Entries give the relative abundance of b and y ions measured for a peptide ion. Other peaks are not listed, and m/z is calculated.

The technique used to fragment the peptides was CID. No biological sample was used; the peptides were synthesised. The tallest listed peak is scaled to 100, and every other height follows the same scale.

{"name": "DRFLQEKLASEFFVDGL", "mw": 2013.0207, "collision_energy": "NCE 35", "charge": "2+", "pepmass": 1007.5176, "mass": [419.204, 532.288, 550.287, 659.344, 660.346, 677.848, 697.356, 732.878, 789.389, 798.419, 806.412, 826.398, 855.946, 871.954, 913.430, 917.484, 941.970, 950.004, 984.467, 1030.568, 1097.551, 1101.605, 1188.637, 1225.646, 1317.680, 1354.689, 1464.748, 1611.817], "rel_int": [1, 7, 2, 2, 11, 2, 4, 2, 16, 2, 8, 2, 16, 3, 100, 17, 10, 24, 7, 15, 3, 20, 5, 5, 12, 2, 8, 2], "ion": ["b3", "b4", "y5", "b11^2", "b5", "y12^2", "y6", "b12^2", "b6", "y14^2", "b13^2", "y7", "b14^2", "y15^2", "y8", "b7", "b16^2", "y16^2", "y9", "b8", "y10", "b9", "b10", "y11", "b11", "y12", "b12", "b13"]}

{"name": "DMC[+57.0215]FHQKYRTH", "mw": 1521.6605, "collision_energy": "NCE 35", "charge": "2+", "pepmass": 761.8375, "mass": [413.226, 485.254, 576.289, 633.779, 638.804, 684.303, 691.233, 704.384, 819.291, 832.442, 947.386, 969.501, 1110.450, 1367.598], "rel_int": [6, 4, 9, 2, 4, 100, 4, 57, 6, 9, 4, 4, 4, 26], "ion": ["y3", "y7^2", "y4", "b9^2", "y9^2", "b10^2", "b5", "y5", "b6", "y6", "b7", "y7", "b8", "b10"]}

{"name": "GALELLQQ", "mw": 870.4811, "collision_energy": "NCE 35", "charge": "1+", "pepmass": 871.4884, "mass": [275.135, 371.193, 388.219, 484.277, 501.303, 597.361, 630.346, 725.419, 743.430], "rel_int": [5, 7, 12, 31, 10, 99, 7, 100, 9], "ion": ["y2", "b4", "y3", "b5", "y4", "b6", "y5", "b7", "y6"]}

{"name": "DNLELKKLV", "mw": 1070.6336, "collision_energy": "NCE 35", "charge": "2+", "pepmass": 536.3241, "mass": [230.077, 231.170, 244.184, 343.161, 357.195, 359.265, 421.243, 421.789, 472.204, 477.785, 478.811, 487.360, 585.288, 600.444, 713.383, 729.487, 841.478, 842.571, 954.562], "rel_int": [39, 17, 2, 12, 5, 17, 6, 20, 15, 100, 89, 26, 12, 27, 3, 31, 24, 20, 7], "ion": ["b2", "y2", "y4^2", "b3", "b6^2", "y3", "b7^2", "y7^2", "b4", "b8^2", "y8^2", "y4", "b5", "y5", "b6", "y6", "b7", "y7", "b8"]}

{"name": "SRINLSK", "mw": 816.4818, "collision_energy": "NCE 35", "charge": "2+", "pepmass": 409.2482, "mass": [147.113, 234.145, 244.140, 292.679, 336.195, 347.229, 357.224, 365.732, 461.272, 471.267, 574.356, 584.352, 671.383], "rel_int": [30, 27, 7, 3, 7, 7, 6, 3, 4, 22, 15, 69, 100], "ion": ["y1", "y2", "b2", "b5^2", "b6^2", "y3", "b3", "y6^2", "y4", "b4", "y5", "b5", "b6"]}

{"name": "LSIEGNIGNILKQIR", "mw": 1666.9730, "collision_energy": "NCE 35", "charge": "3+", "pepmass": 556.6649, "mass": [201.123, 443.250, 471.298, 527.840, 584.862, 613.372, 614.314, 677.894, 734.436, 777.952, 784.420], "rel_int": [6, 7, 5, 3, 5, 35, 32, 72, 100, 41, 3], "ion": ["b2", "b4", "y8^2", "y9^2", "y10^2", "y11^2", "b6", "y12^2", "y13^2", "y14^2", "b8"]}

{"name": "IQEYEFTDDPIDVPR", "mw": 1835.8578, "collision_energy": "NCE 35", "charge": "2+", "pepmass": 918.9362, "mass": [272.172, 371.240, 406.219, 486.267, 514.256, 534.256, 587.791, 599.351, 652.312, 663.298, 696.404, 798.365, 810.367, 811.431, 862.394, 911.415, 926.458, 1026.442, 1027.505, 1141.468, 1174.574, 1238.521, 1303.616, 1351.605, 1466.632, 1565.701, 1595.722, 1662.753], "rel_int": [36, 44, 1, 24, 1, 9, 2, 5, 3, 18, 98, 10, 24, 100, 8, 19, 24, 23, 65, 51, 56, 3, 27, 18, 53, 97, 24, 3], "ion": ["y2", "y3", "y7^2", "y4", "y9^2", "b4", "y10^2", "y5", "y11^2", "b5", "y6", "y13^2", "b6", "y7", "y14^2", "b7", "y8", "b8", "y9", "b9", "y10", "b10", "y11", "b11", "b12", "b13", "y13", "b14"]}

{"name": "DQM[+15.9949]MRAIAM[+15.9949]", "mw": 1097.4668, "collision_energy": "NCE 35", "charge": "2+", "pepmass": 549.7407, "mass": [166.053, 237.090, 244.093, 350.174, 391.128, 421.212, 428.198, 431.699, 467.218, 492.227, 522.169, 577.313, 678.270, 708.353, 749.307, 855.389, 862.391, 933.428], "rel_int": [19, 58, 8, 6, 7, 9, 4, 3, 9, 4, 5, 12, 10, 11, 9, 19, 100, 64], "ion": ["y1", "y2", "b2", "y3", "b3", "y4", "y7^2", "b7^2", "b8^2", "y8^2", "b4", "y5", "b5", "y6", "b6", "y7", "b7", "b8"]}

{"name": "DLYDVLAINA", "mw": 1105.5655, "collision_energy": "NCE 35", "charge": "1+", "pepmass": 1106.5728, "mass": [501.303, 606.277, 719.361, 790.398, 903.482, 1017.525], "rel_int": [2, 3, 8, 52, 100, 16], "ion": ["y5", "b5", "b6", "b7", "b8", "b9"]}

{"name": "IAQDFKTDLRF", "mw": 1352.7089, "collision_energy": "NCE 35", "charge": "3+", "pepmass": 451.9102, "mass": [185.128, 275.653, 313.187, 326.177, 352.192, 390.224, 402.716, 428.214, 435.271, 460.230, 463.758, 521.272, 550.298, 575.282, 585.301, 620.820, 651.346], "rel_int": [13, 3, 3, 2, 1, 10, 2, 18, 20, 2, 38, 22, 3, 1, 100, 69, 8], "ion": ["b2", "y4^2", "b3", "y5^2", "b6^2", "y6^2", "b7^2", "b4", "y3", "b8^2", "y7^2", "y8^2", "y4", "b5", "y9^2", "y10^2", "y5"]}

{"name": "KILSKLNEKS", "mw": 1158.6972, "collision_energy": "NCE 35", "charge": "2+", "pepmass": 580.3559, "mass": [234.145, 242.186, 355.270, 359.708, 399.266, 442.302, 459.766, 463.787, 477.230, 516.308, 527.835, 570.397, 590.314, 683.481, 718.409, 797.524, 805.441, 918.525, 926.567, 1031.609], "rel_int": [2, 4, 4, 18, 1, 3, 3, 38, 4, 17, 100, 28, 3, 3, 3, 4, 14, 30, 18, 14], "ion": ["y2", "b2", "b3", "y6^2", "b7^2", "b4", "y8^2", "b8^2", "y4", "y9^2", "b9^2", "b5", "y5", "b6", "y6", "b7", "y7", "y8", "b8", "y9"]}